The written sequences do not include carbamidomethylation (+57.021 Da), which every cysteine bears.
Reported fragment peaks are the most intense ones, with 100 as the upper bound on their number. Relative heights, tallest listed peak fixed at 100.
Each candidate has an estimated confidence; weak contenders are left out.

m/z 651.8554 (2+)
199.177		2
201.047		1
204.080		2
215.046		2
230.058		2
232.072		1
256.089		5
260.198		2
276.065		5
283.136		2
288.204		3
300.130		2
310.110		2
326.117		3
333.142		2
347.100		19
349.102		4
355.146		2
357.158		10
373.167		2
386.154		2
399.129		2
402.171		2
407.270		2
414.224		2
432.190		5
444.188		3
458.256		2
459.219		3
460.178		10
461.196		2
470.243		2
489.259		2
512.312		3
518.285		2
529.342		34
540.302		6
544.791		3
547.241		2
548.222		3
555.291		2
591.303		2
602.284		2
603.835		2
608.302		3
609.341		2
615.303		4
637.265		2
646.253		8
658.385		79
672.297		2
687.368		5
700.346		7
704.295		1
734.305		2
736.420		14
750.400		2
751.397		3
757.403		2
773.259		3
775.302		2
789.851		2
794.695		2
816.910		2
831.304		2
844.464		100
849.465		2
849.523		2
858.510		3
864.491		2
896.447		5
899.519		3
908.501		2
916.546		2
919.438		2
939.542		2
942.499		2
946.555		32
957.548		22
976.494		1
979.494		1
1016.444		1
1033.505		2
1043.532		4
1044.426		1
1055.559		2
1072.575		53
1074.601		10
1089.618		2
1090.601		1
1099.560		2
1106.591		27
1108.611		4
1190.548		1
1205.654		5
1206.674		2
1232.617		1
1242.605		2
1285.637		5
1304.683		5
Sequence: PVCPLSLEFLK
Conf.: high
Error: -7.0 ppm; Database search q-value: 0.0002; Species: Mus musculus; Neutral mass: 1301.696 Da; Order taken from the database: S6-E8, L10-K11
Fragment assignments:
* 260.198 = y2
* 407.270 = y3
* 736.420 = y6
* 849.523 = y7
* 946.555 = y8
* 1106.591 = y9
* 1205.654 = y10
* 357.158 = b3
* 896.447 = b8
* 1043.532 = b9
* 544.791 = y9-H2O²⁺

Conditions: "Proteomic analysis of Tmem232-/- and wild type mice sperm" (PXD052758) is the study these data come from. The sample comes from Mus musculus. Conditions of this sample: material: sperm from caudal epididymis; time: 8 weeks old; multiplexed genotypes: Tmem232 knockout and wild type. Digestion protease: trypsin. MS instrument: timsTOF Pro. Where isotope peaks gave a fragment's charge, it was converted to its singly charged m/z.